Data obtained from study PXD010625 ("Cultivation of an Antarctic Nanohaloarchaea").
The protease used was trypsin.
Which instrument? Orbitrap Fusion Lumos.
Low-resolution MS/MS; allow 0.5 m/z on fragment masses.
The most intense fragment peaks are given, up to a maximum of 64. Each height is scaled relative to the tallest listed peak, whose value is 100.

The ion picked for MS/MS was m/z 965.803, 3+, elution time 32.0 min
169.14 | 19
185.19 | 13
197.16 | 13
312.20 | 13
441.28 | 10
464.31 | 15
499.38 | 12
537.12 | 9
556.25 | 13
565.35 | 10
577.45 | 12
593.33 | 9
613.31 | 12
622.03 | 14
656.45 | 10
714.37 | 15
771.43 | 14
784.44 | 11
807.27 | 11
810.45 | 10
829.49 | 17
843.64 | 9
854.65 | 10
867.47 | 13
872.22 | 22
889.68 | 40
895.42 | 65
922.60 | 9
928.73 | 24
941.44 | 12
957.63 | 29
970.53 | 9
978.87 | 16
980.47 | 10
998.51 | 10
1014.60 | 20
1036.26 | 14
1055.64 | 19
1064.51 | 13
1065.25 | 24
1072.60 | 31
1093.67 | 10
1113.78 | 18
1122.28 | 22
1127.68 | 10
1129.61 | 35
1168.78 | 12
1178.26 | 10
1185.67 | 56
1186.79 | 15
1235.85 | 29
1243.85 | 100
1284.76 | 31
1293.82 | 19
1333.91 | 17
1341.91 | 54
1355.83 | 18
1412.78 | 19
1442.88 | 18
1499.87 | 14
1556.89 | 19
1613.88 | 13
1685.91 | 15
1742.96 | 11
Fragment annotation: 1243.85 -> y22^2; 895.42 -> y24^3; 1185.67 -> y10; 1341.91 -> y24^2; 1284.76 -> y11; 1072.60 -> y9; 957.63 -> y8; 928.73 -> y16^2; 872.22 -> y15^2; 1122.28 -> y20^2; 1556.89 -> y14; 1055.64 -> y19-H2O^2 or y9-NH3; 1293.82 -> y23^2; 1355.83 -> y12; 1442.88 -> y13; 829.49 -> y7; 464.31 -> y4; 714.37 -> y6; 1036.26 -> y18^2; 1064.51 -> y19^2; 185.19 -> a2; 577.45 -> y5; 1742.96 -> y15; 593.33 -> y10^2; 537.12 -> y9^2
Best candidate: LVPVDEDGNTLE(cam)NSAVLDQDHLSTTR (50%)